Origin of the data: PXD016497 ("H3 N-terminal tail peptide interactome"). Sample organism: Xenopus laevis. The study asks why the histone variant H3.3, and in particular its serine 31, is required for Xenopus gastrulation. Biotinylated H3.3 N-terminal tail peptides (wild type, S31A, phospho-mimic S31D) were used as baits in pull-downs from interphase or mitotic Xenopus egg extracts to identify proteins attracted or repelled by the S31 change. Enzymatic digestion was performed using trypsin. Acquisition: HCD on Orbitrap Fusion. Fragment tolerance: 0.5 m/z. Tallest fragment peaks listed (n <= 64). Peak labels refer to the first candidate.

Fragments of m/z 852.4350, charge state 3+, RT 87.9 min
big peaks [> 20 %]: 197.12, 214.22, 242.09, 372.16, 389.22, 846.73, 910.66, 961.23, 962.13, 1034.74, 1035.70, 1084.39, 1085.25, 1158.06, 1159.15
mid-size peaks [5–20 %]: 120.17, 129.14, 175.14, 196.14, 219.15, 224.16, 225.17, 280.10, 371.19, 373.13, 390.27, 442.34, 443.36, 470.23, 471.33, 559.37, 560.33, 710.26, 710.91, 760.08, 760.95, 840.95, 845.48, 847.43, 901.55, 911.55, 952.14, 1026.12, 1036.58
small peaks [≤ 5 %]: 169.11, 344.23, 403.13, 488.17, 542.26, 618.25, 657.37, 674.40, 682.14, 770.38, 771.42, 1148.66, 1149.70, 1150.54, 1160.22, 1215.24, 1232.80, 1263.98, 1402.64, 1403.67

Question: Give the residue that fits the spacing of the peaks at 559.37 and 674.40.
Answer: Difference 115.03, in line with aspartate (D) (residue mass 115.03).

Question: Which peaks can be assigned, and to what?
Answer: immonium F 120.17 | y1 175.14 | a2 214.22 | b2-H2O 224.16 | b2 242.09 | y4++ 280.10 | b3-H2O 371.19 | b3-NH3 372.16 | b3-NH3 M+1 373.13 | b3 389.22 | b3 M+1 390.27 | b4-H2O 470.23 | b4-NH3 471.33 | b4 488.17 | y4-NH3 542.26 | y4 559.37 | y4 M+1 560.33 | b5-NH3 618.25 | y5-NH3 657.37 | y5 674.40 | y11++ 682.14 | y12++ 710.26 | y13++ 760.08 | y6-NH3 770.38 | precursor-H2O+++ 846.73 | y16-H2O++ 901.55 | y16++ 910.66 | y17-H2O++ 952.14 | y17++ 961.23 | y18++ 1034.74 | y19++ 1084.39 | y20-H2O++ 1148.66 | y20++ 1158.06

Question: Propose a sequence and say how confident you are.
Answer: QLFVFTDGEVGNTNFVIDEVRR
Probability: 0.99

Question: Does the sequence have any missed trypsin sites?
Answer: Cleavage was missed after R21, for a total of 1.